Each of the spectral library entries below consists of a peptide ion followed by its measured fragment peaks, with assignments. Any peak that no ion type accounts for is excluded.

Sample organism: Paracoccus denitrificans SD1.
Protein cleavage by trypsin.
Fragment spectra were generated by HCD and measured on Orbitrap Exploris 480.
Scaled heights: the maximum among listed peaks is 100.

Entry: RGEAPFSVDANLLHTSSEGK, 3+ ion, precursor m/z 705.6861
147.113 [24] (y1);
186.124 [20] (y2-H2O);
204.134 [93] (y2);
256.134 [18] (b5²⁺);
302.134 [22] (internal-SVD);
364.177 [50] (b7-H2O²⁺);
413.714 [37] (b8-H2O²⁺);
414.210 [90] (b4);
480.233 [37] (b9²⁺);
507.240 [40] (y5);
515.752 [26] (b10²⁺);
578.799 [31] (y11²⁺);
608.288 [86] (y6);
629.315 [34] (b12²⁺);
658.330 [79] (b6);
699.683 [37] (p-H2O³⁺);
700.015 [64] (p-NH3³⁺);
727.346 [72] (b7-H2O);
754.386 [25] (b14²⁺);
840.420 [19] (y8-H2O);
844.430 [37] (b8);
858.431 [96] (y8);
947.461 [18] (b18-H2O²⁺);
947.957 [24] (b18-NH3²⁺);
956.465 [19] (b18²⁺);
959.456 [100] (b9);
971.516 [30] (y9);
984.968 [18] (b19²⁺);
1030.499 [38] (b10);
1085.561 [33] (y10);
1144.538 [77] (b11);
1156.594 [20] (y11);
1257.623 [37] (b12);
1271.625 [32] (y12);
1370.709 [54] (b13)
How sure: 0.99

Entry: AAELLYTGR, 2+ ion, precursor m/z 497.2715
74.061 [4] (Imm-T);
84.045 [5] (Imm-E-H2O);
86.097 [100] (Imm-L/I);
102.055 [15] (Imm-E);
115.087 [24] (a2);
136.076 [7] (Imm-Y);
143.082 [39] (b2);
175.119 [15] (y1);
201.087 [5] (internal-AE);
215.139 [7] (internal-EL-CO);
232.141 [5] (y2);
243.134 [8] (internal-EL);
272.124 [27] (b3);
333.188 [12] (y3);
385.208 [7] (b4);
609.336 [36] (y5);
722.419 [21] (y6);
851.466 [12] (y7)
How sure: 0.99

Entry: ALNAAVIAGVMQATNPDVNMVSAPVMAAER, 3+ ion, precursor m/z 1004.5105
213.087 [8] (internal-PD);
257.124 [5] (internal-NAA);
299.171 [10] (b3);
312.156 [6] (internal-PDV);
345.159 [5] (internal-VNM);
356.193 [5] (internal-NAAV);
370.208 [10] (b4);
375.198 [5] (y3);
426.199 [13] (internal-NPDV);
441.245 [19] (b5);
446.235 [6] (y4);
523.287 [14] (b6-NH3);
540.313 [31] (b6);
557.238 [9] (internal-PDVNM);
577.275 [7] (y5);
636.371 [9] (b7-NH3);
653.398 [12] (b7);
707.409 [6] (b8-NH3);
724.434 [12] (b8);
773.397 [69] (y7);
781.457 [11] (b9);
793.886 [6] (y15²⁺);
844.434 [28] (y8);
880.525 [13] (b10);
931.466 [100] (y9);
1030.535 [55] (y10);
1161.576 [17] (y11);
1210.665 [6] (b13);
1275.619 [36] (y12);
1374.686 [7] (y13);
1586.768 [30] (y15);
1700.803 [5] (y16)
How sure: 0.99